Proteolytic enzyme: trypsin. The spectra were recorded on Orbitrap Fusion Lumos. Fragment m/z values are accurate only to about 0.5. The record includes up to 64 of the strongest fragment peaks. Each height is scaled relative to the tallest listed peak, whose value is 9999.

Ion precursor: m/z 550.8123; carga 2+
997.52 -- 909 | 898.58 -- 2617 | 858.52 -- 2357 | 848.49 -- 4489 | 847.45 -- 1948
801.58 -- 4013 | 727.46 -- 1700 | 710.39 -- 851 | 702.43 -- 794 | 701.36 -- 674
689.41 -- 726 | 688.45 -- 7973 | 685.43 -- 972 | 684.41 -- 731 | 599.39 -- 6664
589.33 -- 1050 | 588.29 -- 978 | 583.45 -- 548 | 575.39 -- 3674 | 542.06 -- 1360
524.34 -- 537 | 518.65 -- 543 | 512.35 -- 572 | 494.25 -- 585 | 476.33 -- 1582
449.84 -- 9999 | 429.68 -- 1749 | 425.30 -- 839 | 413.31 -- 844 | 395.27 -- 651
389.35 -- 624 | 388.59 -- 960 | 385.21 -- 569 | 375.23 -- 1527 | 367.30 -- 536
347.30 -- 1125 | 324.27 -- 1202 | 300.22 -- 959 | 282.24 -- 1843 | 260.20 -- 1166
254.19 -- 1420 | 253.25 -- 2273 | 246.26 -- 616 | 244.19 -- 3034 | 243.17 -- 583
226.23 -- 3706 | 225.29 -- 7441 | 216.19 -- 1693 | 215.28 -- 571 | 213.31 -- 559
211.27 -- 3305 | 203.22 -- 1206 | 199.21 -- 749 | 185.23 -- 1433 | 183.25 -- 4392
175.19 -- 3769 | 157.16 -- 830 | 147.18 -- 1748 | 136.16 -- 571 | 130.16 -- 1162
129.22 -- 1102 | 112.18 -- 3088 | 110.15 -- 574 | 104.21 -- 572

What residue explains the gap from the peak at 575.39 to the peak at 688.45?
Between the peaks lies a gap of 113.06, matching leucine or isoleucine (L/I), for which the residue mass is 113.08.

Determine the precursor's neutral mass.
1099.610 Da, where the mass equals 2 times (m/z − 1.00728).

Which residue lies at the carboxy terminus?
Lysine, i.e. K.

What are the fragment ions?
129.22 (y(1)-H2O+); 130.16 (y(1)-NH3+); 147.18 (y(1)+); 175.19 (a(2)+); 185.23 (b(2)-H2O+); 203.22 (b(2)+); 246.26 (y(2)+); 282.24 (b(3)-H2O+); 300.22 (b(3)+); 347.30 (y(3)+); 385.21 (a(4)+); 395.27 (b(4)-H2O+); 413.31 (b(4)+); 449.84 (y(8)++); 476.33 (y(4)+); 542.06 (p-H2O++); 575.39 (y(5)+); 688.45 (y(6)+); 689.41 (y(6)+ 13C); 801.58 (y(7)+); 898.58 (y(8)+)

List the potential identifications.
* DSPLLVETVK (confidence 0.99)

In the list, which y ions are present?
y1, y2, y3, y4, y5, y6, y7 and y8.